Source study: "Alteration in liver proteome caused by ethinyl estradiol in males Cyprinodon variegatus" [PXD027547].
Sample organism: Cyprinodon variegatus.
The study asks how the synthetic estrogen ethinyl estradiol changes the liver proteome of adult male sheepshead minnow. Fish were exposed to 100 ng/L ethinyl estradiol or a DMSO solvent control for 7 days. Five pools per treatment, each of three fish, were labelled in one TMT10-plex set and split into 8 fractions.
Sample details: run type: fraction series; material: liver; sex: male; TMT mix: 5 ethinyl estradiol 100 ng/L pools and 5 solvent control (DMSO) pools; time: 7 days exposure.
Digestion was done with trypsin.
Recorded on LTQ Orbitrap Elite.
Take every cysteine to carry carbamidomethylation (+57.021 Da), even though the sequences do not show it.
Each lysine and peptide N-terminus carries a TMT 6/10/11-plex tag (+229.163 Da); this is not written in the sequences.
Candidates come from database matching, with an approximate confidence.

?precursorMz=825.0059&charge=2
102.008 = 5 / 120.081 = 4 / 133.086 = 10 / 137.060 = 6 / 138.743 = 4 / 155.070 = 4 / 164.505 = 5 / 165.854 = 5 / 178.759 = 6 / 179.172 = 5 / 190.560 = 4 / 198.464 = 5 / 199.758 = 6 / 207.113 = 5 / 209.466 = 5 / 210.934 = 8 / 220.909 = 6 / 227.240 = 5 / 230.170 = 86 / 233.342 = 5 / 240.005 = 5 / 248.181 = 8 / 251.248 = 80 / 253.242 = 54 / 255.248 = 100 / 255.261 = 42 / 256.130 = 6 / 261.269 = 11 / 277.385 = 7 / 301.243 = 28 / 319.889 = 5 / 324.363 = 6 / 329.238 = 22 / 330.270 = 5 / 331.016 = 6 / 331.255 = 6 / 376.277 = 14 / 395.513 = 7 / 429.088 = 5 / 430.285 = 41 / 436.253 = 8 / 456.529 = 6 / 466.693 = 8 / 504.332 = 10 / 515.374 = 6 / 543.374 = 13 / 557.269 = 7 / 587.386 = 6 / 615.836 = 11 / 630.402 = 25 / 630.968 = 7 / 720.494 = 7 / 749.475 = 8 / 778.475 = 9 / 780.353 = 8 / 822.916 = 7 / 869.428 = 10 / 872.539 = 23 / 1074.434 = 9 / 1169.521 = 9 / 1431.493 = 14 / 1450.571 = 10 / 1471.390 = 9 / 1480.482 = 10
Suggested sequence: VTLSFPSALQK
Match confidence: 0.99
Mods: only the fixed ones
Elemental formula: C71[13C]8H131N15[15N]2O20
Calculated monoisotopic mass: 1647.9965 Da
Error: +0.4 ppm
Matched intensity: 31%
Bond coverage: 7 of 10
From protein: Aminopeptidase (A0A3Q2E5U5)
Residues: 144-154
Taxon: Cyprinodon variegatus
Measured neutral mass: 1647.997 Da
Fragment ions:
imm F	120.081
tag ion	230.170
internal PSA	256.130
a1	301.243
b1	329.238
y1	376.277
b2	430.285
y2	504.332
a3	515.374
b3	543.374
b4	630.402
y6	872.539